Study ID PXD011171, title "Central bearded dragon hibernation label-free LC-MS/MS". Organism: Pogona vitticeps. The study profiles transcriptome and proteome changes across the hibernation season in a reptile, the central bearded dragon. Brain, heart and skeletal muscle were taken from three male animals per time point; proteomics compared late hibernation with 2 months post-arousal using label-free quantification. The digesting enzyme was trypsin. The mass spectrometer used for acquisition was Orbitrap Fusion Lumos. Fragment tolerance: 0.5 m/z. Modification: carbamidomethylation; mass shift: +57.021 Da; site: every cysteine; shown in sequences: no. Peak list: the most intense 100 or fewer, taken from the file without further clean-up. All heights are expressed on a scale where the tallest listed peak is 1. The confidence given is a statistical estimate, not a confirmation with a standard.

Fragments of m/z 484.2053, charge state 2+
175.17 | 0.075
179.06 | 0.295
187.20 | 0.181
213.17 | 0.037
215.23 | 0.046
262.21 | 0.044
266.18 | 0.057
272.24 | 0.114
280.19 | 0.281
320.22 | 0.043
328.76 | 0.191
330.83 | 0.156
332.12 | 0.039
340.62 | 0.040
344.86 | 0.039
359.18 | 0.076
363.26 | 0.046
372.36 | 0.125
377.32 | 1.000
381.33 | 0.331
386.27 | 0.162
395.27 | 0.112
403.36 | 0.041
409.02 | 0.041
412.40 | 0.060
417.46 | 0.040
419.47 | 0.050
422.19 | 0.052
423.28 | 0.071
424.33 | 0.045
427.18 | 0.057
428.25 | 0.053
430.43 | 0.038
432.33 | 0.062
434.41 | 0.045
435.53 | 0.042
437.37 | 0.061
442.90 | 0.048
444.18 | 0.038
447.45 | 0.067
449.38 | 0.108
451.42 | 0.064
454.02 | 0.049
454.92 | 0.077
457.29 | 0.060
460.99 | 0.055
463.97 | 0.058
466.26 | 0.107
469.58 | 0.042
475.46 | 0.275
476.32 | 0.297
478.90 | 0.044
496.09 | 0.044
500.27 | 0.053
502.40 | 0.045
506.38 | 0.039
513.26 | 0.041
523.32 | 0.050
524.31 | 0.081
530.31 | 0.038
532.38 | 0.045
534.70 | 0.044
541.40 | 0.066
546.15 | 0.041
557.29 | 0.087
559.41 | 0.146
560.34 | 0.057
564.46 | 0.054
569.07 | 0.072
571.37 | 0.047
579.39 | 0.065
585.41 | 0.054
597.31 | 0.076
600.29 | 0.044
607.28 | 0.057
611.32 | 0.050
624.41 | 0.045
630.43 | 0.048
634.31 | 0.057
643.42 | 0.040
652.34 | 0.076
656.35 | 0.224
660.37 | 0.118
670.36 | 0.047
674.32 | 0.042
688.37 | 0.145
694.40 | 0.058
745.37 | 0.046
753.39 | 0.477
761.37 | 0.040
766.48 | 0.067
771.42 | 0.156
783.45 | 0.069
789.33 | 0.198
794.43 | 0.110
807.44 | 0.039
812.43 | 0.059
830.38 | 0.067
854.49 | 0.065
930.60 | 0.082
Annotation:
m/z 377.32: y6++
m/z 753.39: y6
m/z 179.06: y1
m/z 280.19: b5++
m/z 475.46: parent-H2O++
m/z 789.33: b7
m/z 187.20: a2
m/z 771.42: b7-H2O
m/z 330.83: b6++
m/z 559.41: b5
m/z 660.37: b6
m/z 395.27: b7++
m/z 541.40: b5-H2O
m/z 560.34: b5 isotope
m/z 215.23: b2
m/z 643.42: b6-NH3
Candidates, best first:
1. VDSKETEC 95%
Calculated monoisotopic mass: 966.3964 Da; Backbone bonds with an ion: 4 of 7; Protein: Disintegrin and metalloproteinase domain-containing protein 17 (ADAM17, A0A6J0TXB9); Protein positions: 916-923; Observed mass: 966.396 Da; Residues whose order the peaks leave open: V1-D2, S3-E5